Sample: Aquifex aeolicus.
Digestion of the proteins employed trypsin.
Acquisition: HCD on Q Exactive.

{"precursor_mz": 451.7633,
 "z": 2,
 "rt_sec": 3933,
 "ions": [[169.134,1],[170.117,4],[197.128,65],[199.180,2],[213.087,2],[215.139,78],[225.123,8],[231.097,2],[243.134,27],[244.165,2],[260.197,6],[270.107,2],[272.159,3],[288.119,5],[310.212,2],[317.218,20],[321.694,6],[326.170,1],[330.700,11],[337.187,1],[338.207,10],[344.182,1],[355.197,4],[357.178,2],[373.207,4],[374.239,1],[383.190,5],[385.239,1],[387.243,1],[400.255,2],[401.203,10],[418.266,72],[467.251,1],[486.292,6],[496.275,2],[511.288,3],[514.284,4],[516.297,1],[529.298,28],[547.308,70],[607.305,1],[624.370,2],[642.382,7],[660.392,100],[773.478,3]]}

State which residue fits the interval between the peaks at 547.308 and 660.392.
The spacing comes out at 113.084. That corresponds to leucine or isoleucine (L/I), residue mass 113.084.

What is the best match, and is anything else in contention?
EILETGIK
Probability: 0.99

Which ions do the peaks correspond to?
260.197 -> y2+ +IK, 317.218 -> y3+ +G, 418.266 -> y4+ +T, 547.308 -> y5+ +E, 660.392 -> y6+ +L, 330.700 -> y6++, 773.478 -> y7+ +I, 387.243 -> y7++, 243.134 -> b2+ +EI, 400.255 -> y4-H2O+, 529.298 -> y5-H2O+, 642.382 -> y6-H2O+, 321.694 -> y6-H2O++, 225.123 -> b2-H2O+, 338.207 -> b3-H2O+, 467.251 -> b4-H2O+, 215.139 -> a2+, 213.087 -> int. ET-H2O, 231.097 -> int. ET, 270.107 -> int. ETG-H2O, 272.159 -> int. TGI, 288.119 -> int. ETG, 326.170 -> int. LET-H2O, 344.182 -> int. LET, 401.203 -> int. LETG

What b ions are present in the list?
b2.

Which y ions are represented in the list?
y2, y3, y4, y5, y6 and y7.

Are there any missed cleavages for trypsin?
Zero.

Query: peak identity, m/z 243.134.
m/z 243.134 represents b2+, namely the first 2 residues (EI), charge 1+.